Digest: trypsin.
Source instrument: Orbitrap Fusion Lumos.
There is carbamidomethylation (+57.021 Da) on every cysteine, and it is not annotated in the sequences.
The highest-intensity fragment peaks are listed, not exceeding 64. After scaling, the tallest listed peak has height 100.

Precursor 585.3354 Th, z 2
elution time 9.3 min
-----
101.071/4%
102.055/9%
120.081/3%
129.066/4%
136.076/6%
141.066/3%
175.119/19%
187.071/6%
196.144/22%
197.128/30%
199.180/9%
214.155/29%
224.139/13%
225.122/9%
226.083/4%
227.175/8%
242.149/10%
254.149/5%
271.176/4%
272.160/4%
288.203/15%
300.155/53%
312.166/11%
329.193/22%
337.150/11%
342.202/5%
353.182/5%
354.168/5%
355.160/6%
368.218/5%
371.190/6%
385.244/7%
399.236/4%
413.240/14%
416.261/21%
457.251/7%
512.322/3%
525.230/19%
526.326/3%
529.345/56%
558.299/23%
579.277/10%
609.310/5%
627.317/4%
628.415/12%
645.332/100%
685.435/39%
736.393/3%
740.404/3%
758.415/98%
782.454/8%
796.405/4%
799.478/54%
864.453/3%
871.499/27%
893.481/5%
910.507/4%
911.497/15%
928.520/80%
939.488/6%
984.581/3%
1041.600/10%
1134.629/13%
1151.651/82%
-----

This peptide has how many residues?
Residue count: 10.

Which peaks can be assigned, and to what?
175.119: y1 | 288.203: y2 | 416.261: y3 | 529.345: y4 | 628.415: y5 | 685.435: y6 | 799.478: y7 | 928.520: y8 | 1041.600: y9 | 242.149: b2 | 371.190: b3 | 271.176: y2-NH3 | 399.236: y3-NH3 | 512.322: y4-NH3 | 782.454: y7-NH3 | 910.507: y8-H2O | 911.497: y8-NH3 | 224.139: b2-H2O | 225.122: b2-NH3 | 353.182: b3-H2O | 354.168: b3-NH3 | 525.230: b5-NH3 | 736.393: b7-H2O | 864.453: b8-H2O | 101.071: a1 | 214.155: a2 | 102.055: E immonium

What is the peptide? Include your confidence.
{"QLENGVLQIR": 0.99}

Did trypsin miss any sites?
Zero missed sites.

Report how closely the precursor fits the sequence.
Calc. m/z 585.3355, error -0.1 ppm.

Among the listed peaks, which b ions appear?
b2 and b3.